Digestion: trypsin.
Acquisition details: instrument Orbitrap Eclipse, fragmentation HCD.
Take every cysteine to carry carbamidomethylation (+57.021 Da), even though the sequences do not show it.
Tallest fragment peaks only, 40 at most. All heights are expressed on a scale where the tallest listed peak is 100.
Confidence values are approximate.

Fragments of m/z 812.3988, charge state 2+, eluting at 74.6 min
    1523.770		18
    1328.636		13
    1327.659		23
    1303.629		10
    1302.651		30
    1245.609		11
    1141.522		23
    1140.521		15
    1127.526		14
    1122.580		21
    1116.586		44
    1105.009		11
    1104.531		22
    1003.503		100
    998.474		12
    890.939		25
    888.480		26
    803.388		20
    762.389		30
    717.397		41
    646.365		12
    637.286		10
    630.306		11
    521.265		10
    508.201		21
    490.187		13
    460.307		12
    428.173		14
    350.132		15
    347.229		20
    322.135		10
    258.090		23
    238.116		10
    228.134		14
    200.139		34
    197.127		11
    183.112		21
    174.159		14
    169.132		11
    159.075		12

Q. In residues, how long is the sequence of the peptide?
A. Peptide length = 16 residues.

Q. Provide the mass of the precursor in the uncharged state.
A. It comes to 1622.783 Da, via (m/z − 1.00728) × 2.

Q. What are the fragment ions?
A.
m/z 347.23: y3
m/z 460.31: y4
m/z 646.37: y6
m/z 888.48: y9
m/z 1003.50: y10
m/z 1116.59: y11
m/z 1245.61: y12
m/z 1302.65: y13
m/z 159.08: b2
m/z 322.14: b3
m/z 508.20: b5
m/z 490.19: b5-H2O
m/z 803.39: prec-H2O(2+)
m/z 350.13: YGE internal

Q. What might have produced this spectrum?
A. TGYGEIN[+0.9840]GNAGEISLK
Assignment confidence: 99%
Also possible: none in contention

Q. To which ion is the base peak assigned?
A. m/z 1003.503 is assigned as y10, that is, the last 10 residues (NGNAGEISLK), charge 1+.

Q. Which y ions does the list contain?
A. y3, y4, y6, y9, y10, y11, y12 and y13.